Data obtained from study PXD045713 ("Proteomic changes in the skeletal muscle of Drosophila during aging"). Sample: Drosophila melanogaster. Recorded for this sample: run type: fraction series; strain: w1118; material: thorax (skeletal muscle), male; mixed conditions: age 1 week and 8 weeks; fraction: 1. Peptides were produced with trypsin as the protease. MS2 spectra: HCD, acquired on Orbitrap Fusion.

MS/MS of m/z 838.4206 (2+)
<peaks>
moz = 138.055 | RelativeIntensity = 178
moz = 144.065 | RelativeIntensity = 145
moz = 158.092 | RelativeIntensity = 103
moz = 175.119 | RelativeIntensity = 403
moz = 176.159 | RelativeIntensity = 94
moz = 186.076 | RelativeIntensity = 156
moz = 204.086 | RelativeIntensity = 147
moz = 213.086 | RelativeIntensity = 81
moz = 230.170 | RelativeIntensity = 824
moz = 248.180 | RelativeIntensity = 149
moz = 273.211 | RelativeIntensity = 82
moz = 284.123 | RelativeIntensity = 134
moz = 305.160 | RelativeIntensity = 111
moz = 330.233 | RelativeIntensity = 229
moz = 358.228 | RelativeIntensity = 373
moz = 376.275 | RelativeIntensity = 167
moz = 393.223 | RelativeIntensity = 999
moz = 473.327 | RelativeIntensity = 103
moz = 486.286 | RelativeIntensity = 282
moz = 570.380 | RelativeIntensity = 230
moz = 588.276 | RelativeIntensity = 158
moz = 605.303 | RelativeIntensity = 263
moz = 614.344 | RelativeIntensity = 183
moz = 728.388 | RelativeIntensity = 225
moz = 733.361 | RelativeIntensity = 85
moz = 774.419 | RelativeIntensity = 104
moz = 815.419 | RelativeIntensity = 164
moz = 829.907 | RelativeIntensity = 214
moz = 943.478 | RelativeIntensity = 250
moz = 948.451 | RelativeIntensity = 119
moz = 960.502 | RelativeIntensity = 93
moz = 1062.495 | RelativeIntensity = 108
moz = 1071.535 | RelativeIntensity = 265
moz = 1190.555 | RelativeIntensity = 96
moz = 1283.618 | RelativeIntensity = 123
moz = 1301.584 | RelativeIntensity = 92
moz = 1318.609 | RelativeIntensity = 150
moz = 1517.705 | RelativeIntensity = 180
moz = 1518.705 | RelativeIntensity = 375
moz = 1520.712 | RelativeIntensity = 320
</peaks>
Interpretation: (tmt)-QQQNSQQPDAFR
Estimated confidence: very high, 99%
Next best: -
Monoisotopic mass: 1674.8277 Da
Matched intensity: 71%
Bonds covered: 9 of 11
Organism: Drosophila melanogaster
Neutral mass: 1674.827 Da
Stretches of unproven order: P8-D9, A10-F11
Explained peaks:
<peaks>
moz = 138.055 | RelativeIntensity = 178 | label = unassigned
moz = 144.065 | RelativeIntensity = 145 | label = unassigned
moz = 158.092 | RelativeIntensity = 103 | label = y1-NH3
moz = 175.119 | RelativeIntensity = 403 | label = y1
moz = 176.159 | RelativeIntensity = 94 | label = unassigned
moz = 186.076 | RelativeIntensity = 156 | label = unassigned
moz = 204.086 | RelativeIntensity = 147 | label = unassigned
moz = 213.086 | RelativeIntensity = 81 | label = int PD
moz = 230.170 | RelativeIntensity = 824 | label = whole tag
moz = 248.180 | RelativeIntensity = 149 | label = unassigned
moz = 273.211 | RelativeIntensity = 82 | label = unassigned
moz = 284.123 | RelativeIntensity = 134 | label = int PDA
moz = 305.160 | RelativeIntensity = 111 | label = y2-NH3
moz = 330.233 | RelativeIntensity = 229 | label = a1
moz = 358.228 | RelativeIntensity = 373 | label = b1
moz = 376.275 | RelativeIntensity = 167 | label = unassigned
moz = 393.223 | RelativeIntensity = 999 | label = y3
moz = 473.327 | RelativeIntensity = 103 | label = unassigned
moz = 486.286 | RelativeIntensity = 282 | label = b2
moz = 570.380 | RelativeIntensity = 230 | label = unassigned
moz = 588.276 | RelativeIntensity = 158 | label = y5-NH3
moz = 605.303 | RelativeIntensity = 263 | label = y5
moz = 614.344 | RelativeIntensity = 183 | label = b3
moz = 728.388 | RelativeIntensity = 225 | label = b4
moz = 733.361 | RelativeIntensity = 85 | label = y6
moz = 774.419 | RelativeIntensity = 104 | label = unassigned
moz = 815.419 | RelativeIntensity = 164 | label = b5
moz = 829.907 | RelativeIntensity = 214 | label = prec-NH3(2+)
moz = 943.478 | RelativeIntensity = 250 | label = b6
moz = 948.451 | RelativeIntensity = 119 | label = y8
moz = 960.502 | RelativeIntensity = 93 | label = unassigned
moz = 1062.495 | RelativeIntensity = 108 | label = y9
moz = 1071.535 | RelativeIntensity = 265 | label = b7
moz = 1190.555 | RelativeIntensity = 96 | label = y10
moz = 1283.618 | RelativeIntensity = 123 | label = b9
moz = 1301.584 | RelativeIntensity = 92 | label = y11-NH3
moz = 1318.609 | RelativeIntensity = 150 | label = y11
moz = 1517.705 | RelativeIntensity = 180 | label = unassigned
moz = 1518.705 | RelativeIntensity = 375 | label = unassigned
moz = 1520.712 | RelativeIntensity = 320 | label = unassigned
</peaks>